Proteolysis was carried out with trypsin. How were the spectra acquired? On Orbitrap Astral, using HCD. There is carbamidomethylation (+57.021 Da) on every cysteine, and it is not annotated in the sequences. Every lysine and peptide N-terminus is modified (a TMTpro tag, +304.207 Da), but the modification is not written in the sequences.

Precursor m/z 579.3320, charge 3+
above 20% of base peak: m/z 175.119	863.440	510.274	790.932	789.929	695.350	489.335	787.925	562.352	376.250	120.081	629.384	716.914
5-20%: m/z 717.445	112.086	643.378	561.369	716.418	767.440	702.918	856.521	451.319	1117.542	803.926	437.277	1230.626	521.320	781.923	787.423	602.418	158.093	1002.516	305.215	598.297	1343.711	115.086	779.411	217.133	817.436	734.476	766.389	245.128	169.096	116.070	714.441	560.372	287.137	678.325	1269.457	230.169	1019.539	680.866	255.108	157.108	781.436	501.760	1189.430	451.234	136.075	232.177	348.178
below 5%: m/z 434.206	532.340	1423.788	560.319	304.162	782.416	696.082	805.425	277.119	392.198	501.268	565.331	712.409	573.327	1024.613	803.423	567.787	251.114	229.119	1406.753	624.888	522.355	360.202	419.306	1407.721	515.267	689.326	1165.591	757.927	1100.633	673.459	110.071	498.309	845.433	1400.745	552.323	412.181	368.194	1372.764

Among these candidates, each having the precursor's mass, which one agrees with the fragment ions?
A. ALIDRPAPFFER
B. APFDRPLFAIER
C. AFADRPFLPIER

Selected: A, ALIDRPAPFFER.

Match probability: 99%
Peak annotations: 112.086 is imm R-NH3, 120.081 is imm F, 157.108 is y1-H2O, 158.093 is y1-NH3, 169.096 is int. PA, 175.119 is y1, 217.133 is int. PF-CO, 229.119 is int. ID, 245.128 is int. PF, 277.119 is int. FE, 287.137 is y2-NH3, 304.162 is y2, 305.215 is intact tag, 348.178 is y5++, 376.250 is b1, 392.198 is int. PFF, 434.206 is y3-NH3, 437.277 is b5++, 451.234 is y3, 489.335 is b2, 501.268 is y8-H2O++, 501.760 is y8-NH3++, 510.274 is y8++, 521.320 is b7++, 567.787 is y9++, 573.327 is precursor-H2O+++, 598.297 is y4, 602.418 is b3, 643.378 is b9++, 678.325 is y5-NH3, 680.866 is y11++, 689.326 is int. PAPFFE, 695.350 is y5, 716.914 is b10++, 717.445 is b4, 766.389 is y6, 781.436 is b11++, 845.433 is y7-H2O, 856.521 is b5-NH3, 863.440 is y7, 1002.516 is y8-NH3, 1019.539 is y8, 1024.613 is b7-NH3, 1117.542 is y9-NH3, 1230.626 is y10-NH3, 1343.711 is y11-NH3